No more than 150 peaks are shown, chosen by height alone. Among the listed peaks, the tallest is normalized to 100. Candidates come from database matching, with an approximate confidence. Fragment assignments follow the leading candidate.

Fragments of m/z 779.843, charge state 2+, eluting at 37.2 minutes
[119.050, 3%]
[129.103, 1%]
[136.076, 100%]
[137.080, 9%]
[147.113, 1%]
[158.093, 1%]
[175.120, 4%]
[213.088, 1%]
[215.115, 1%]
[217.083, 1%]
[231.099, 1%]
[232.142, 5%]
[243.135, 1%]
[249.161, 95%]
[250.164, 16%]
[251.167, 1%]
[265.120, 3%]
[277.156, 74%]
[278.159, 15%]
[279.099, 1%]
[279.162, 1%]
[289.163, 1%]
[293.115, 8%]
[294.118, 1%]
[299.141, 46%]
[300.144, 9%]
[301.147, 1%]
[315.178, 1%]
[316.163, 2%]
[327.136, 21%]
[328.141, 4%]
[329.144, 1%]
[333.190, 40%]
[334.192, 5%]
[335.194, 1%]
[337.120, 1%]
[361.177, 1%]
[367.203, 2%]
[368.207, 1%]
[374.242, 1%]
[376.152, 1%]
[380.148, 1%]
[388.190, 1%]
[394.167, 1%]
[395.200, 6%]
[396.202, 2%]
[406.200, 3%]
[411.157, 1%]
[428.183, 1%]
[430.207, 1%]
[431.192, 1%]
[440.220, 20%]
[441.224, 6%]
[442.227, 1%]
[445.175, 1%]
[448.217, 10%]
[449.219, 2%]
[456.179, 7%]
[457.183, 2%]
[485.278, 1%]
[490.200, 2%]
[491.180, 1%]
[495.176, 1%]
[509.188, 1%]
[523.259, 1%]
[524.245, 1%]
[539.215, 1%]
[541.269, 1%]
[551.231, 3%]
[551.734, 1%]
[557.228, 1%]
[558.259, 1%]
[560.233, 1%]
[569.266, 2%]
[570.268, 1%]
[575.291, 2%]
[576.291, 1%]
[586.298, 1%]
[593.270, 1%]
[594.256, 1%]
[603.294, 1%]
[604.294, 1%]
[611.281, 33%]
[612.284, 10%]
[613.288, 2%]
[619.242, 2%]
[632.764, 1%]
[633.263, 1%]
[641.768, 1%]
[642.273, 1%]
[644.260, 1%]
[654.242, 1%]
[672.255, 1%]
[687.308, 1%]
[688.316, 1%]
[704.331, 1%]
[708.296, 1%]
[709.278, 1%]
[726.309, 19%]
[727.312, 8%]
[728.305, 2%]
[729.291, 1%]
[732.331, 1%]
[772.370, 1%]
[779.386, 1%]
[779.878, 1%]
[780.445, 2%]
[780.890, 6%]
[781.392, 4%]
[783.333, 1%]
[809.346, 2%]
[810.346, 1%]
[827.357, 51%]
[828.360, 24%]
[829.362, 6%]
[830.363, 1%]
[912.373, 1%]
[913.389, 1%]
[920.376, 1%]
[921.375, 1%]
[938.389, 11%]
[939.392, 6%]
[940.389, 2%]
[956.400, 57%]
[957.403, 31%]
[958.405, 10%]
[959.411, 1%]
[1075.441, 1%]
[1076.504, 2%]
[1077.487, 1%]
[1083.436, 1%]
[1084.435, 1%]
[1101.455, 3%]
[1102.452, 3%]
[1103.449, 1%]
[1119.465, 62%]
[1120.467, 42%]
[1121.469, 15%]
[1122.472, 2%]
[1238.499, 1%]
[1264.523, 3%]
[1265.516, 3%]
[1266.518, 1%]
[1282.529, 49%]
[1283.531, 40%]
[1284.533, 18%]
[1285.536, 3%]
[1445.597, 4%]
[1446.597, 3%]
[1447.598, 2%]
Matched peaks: imm. Y = 136.076, a2 = 249.161, b2 = 277.156, y9 = 1119.465, y8 = 956.400, y7 = 827.357, y10 = 1282.529, internal YY-CO = 299.141, y9 isotope = 1120.467, y10 isotope = 1283.531, y3 = 333.190, y5 = 611.281, y8 isotope = 957.403, y7 isotope = 828.360, internal YY = 327.136, b3 = 440.220, y6 = 726.309, y10 2nd isotope = 1284.533, a2 isotope = 250.164, b2 isotope = 278.159, y9 2nd isotope = 1121.469, y8-H2O = 938.389, y5 isotope = 612.284, y8 2nd isotope = 958.405, y4 = 448.217, internal YY-CO isotope = 300.144, imm. Y isotope = 137.080, y6 isotope = 727.312, internal YE = 293.115, internal YYE = 456.179, y7 2nd isotope = 829.362, y8-H2O isotope = 939.392, b3 isotope = 441.224, y3 isotope = 334.192, y2 = 232.142, y1 = 175.120, internal YY isotope = 328.141, y11 = 1445.597, y9-H2O = 1101.455, y11 isotope = 1446.597, y10 3rd isotope = 1285.536, y9-H2O isotope = 1102.452, y10-H2O isotope = 1265.516, y9-H2O++ = 551.231, internal YE-CO = 265.120, y10-H2O = 1264.523, internal YYY = 490.200, y9 3rd isotope = 1122.472, y7-H2O = 809.346, internal YYE isotope = 457.183, y5 2nd isotope = 613.288, y4 isotope = 449.219, y8-H2O 2nd isotope = 940.389, internal YYYE = 619.242, y11 2nd isotope = 1447.598, y3-NH3 = 316.163, a2 2nd isotope = 251.167, internal TDYD = 495.176, b2 2nd isotope = 279.162, y1-NH3 = 158.093, y9-H2O++ isotope = 551.734, internal YE isotope = 294.118, y7-H2O isotope = 810.346, y10-H2O++ isotope = 633.263, internal YETD = 509.188, y10-H2O 2nd isotope = 1266.518, y6-NH3 = 709.278, y10-H2O++ = 632.764, y9-H2O 2nd isotope = 1103.449, y4-NH3 = 431.192, y8 3rd isotope = 959.411, y10++ isotope = 642.273, y7 3rd isotope = 830.363, internal YY-CO 2nd isotope = 301.147, b3 2nd isotope = 442.227, a5 = 704.331, y3-H2O = 315.178, y5-NH3 = 594.256, y9++ = 560.233, y2-NH3 = 215.115, y10++ = 641.768, internal ET-H2O = 213.088, internal TDY = 380.148, internal DY = 279.099, y6-H2O = 708.296, internal YYET = 557.228, y4-H2O = 430.207, internal TD = 217.083, y3 2nd isotope = 335.194, y5-H2O = 593.270, b5 = 732.331, internal ET = 231.099, internal YY 2nd isotope = 329.144
Candidates, best first: {"LYYYETDYDTGR": "99%"}
PTMs: none
Theoretical neutral mass: 1557.6624 Da
Organism: Homo sapiens

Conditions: The sample derives from Homo sapiens. Precursor fragmentation: HCD.